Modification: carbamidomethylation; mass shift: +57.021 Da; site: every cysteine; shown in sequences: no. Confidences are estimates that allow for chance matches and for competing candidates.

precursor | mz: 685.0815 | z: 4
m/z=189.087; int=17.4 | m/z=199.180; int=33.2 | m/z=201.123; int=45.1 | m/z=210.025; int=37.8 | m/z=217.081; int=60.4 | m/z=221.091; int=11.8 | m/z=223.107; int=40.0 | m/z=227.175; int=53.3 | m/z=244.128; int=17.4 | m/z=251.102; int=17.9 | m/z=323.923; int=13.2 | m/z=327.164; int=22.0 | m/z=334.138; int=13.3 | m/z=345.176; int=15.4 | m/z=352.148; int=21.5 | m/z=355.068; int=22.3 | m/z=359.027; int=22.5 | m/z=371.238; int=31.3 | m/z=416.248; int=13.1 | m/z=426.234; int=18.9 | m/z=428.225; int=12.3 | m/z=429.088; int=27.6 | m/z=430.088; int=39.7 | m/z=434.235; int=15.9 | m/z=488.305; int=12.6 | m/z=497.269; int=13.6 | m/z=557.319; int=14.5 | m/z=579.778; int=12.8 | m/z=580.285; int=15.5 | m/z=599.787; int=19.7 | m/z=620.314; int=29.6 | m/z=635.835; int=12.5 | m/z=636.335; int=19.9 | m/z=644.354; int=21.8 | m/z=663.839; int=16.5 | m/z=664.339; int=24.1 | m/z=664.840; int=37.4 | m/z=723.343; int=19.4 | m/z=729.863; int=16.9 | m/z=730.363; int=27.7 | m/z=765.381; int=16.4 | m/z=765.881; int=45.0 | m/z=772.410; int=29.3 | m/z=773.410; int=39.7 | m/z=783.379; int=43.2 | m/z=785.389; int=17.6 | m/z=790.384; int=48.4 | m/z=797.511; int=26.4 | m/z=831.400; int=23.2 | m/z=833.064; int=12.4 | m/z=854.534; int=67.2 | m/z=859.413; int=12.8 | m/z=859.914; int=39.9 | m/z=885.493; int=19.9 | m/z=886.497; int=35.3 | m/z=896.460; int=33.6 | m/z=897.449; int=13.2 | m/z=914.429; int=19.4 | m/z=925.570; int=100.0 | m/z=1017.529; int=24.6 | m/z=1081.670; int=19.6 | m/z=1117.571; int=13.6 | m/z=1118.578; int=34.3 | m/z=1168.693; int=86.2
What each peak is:
  785.39 y7
  914.43 y8 +E
  579.78 y10 2+ +PF
  428.23 b4
  790.38 b13 2+
  580.29 y5-NH3
Possible identities:
- RVGN[+0.9840]DRHLICIEDPFETSHDLGR 55%

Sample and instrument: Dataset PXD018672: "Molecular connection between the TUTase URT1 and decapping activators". The sample is from Arabidopsis thaliana. Proteins were proteolysed with trypsin.